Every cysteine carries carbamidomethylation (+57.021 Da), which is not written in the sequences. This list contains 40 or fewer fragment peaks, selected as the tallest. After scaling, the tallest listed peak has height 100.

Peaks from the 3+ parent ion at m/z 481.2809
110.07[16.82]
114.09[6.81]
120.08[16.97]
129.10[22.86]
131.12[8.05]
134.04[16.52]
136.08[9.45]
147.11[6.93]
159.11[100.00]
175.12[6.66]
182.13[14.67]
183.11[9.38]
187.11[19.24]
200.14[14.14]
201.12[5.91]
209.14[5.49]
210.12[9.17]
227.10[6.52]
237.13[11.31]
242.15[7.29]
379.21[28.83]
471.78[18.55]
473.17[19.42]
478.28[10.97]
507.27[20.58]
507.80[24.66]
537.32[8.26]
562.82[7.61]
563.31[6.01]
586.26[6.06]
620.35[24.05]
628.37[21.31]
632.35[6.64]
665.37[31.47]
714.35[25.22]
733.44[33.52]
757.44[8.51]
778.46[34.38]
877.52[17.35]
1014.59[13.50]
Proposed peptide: SVLQHVLGAGPHVK (prob. 99%)
Formula: C65H108N20O17
Calculated mass: 1440.8201 Da
Bonds covered: 7 of 13
Organism: Homo sapiens
Measured neutral mass: 1440.821 Da
Order not shown by the fragments: S1-V2, L3-Q4, G8-A9, G10-V13
Identified fragments:
y1	147.11
y5	537.32
y7	665.37
y8	778.46
y9	877.52
y10	1014.59
y10^2	507.80
y12^2	628.37
b2	187.11
y1-H2O	129.10
y11-NH3^2	563.31
a2	159.11
internal HV-CO	209.14
internal HV	237.13
internal LQ	242.15
internal LQH	379.21
internal VLQH	478.28
immonium H	110.07

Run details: Sample organism: Homo sapiens. Conditions of this sample: material: lung tissue; clinical group: lung adenocarcinoma tumor; method: nanoLC-MS/MS, Q Exactive Plus, data-dependent, label-free. Fragmentation: HCD.